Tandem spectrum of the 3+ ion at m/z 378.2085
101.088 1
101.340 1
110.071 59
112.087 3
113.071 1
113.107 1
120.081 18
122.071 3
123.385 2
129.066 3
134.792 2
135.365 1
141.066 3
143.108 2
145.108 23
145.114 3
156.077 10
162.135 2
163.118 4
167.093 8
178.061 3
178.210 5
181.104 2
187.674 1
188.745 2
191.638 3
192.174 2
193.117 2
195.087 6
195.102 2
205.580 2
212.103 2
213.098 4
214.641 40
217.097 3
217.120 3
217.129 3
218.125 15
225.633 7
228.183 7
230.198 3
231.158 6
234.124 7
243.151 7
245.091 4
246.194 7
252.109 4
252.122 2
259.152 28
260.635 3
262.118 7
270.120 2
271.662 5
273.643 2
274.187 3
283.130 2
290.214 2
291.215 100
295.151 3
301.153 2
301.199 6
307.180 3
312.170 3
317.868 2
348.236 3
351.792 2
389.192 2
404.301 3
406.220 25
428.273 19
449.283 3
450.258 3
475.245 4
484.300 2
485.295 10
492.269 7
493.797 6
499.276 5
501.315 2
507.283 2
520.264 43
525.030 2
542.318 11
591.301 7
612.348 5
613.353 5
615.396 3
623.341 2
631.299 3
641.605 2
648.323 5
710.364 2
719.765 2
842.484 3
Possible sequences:
* (itraq4)-NFNAGGHK(itraq4) 99%
Mods: an iTRAQ 4-plex tag on the N-terminus and an iTRAQ 4-plex tag on K8
Intensity explained: 70%
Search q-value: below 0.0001
Protein: Non-selective voltage-gated ion channel VDAC3 (Vdac3, Q60931)
Stretches of unproven order: none
Fragment matches: 291.215 y1, 428.273 y2, 214.641 y2^2, 485.295 y3, 243.151 y3^2, 542.318 y4, 271.662 y4^2, 613.353 y5, 307.180 y5^2, 259.152 b1, 406.220 b2, 520.264 b3, 591.301 b4, 648.323 b5, 274.187 y1-NH3, 710.364 y6-NH3, 389.192 b2-NH3, 631.299 b5-NH3, 231.158 a1, 492.269 a3, 129.066 internal AG, 167.093 internal GH-CO, 195.087 internal GH, 234.124 internal FN-CO, 252.109 internal GGH, 262.118 internal FN, 110.071 immonium H, 120.081 immonium F, 145.108 whole tag

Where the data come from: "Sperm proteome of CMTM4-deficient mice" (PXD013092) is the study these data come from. Sample species: Mus musculus. Conditions of this sample: material: sperm; itraq mix: Cmtm4 knockout and wild type. Protease: trypsin. MS instrument: Q Exactive.